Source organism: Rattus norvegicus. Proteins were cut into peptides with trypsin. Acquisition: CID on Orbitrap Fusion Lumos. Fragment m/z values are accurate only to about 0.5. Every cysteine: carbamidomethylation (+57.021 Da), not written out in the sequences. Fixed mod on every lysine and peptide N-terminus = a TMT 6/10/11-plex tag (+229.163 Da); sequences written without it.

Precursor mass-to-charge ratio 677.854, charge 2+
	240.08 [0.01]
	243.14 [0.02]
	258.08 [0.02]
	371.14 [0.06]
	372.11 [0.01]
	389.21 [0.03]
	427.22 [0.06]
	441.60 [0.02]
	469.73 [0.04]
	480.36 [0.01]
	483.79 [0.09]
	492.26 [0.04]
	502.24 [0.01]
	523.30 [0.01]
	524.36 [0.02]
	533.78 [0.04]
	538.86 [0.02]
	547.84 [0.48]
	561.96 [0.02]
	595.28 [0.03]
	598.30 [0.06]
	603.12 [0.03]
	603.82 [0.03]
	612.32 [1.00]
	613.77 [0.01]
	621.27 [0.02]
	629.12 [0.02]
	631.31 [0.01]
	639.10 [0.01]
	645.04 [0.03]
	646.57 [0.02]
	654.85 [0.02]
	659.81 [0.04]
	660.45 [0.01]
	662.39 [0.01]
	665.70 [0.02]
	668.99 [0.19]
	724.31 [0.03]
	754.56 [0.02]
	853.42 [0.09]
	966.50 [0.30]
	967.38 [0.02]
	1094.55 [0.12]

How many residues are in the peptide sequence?
It has 9 residues.

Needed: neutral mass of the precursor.
Mass (neutral) 1353.693 Da, computed as (m/z − 1.00728) × 2.

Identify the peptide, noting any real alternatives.
LHDEEIQEL - 99%

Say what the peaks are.
612.32 → b(8)++
547.84 → b(7)++
966.50 → b(6)
668.99 → precursor-H2O++
1094.55 → b(7)
483.79 → b(6)++
853.42 → b(5)
371.14 → y(3)-H2O
427.22 → b(5)++
724.31 → b(4)
595.28 → b(3)
389.21 → y(3)
243.14 → y(2)-H2O
967.38 → b(6) iso1

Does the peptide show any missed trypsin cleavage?
No site was missed.

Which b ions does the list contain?
b3, b4, b5, b6, b7 and b8.

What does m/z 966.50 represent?
The ion b(6) accounts for m/z 966.50: the first 6 residues (LHDEEI), charge 1+.

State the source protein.
Vimentin (Vim, P31000), residues 237 to 245.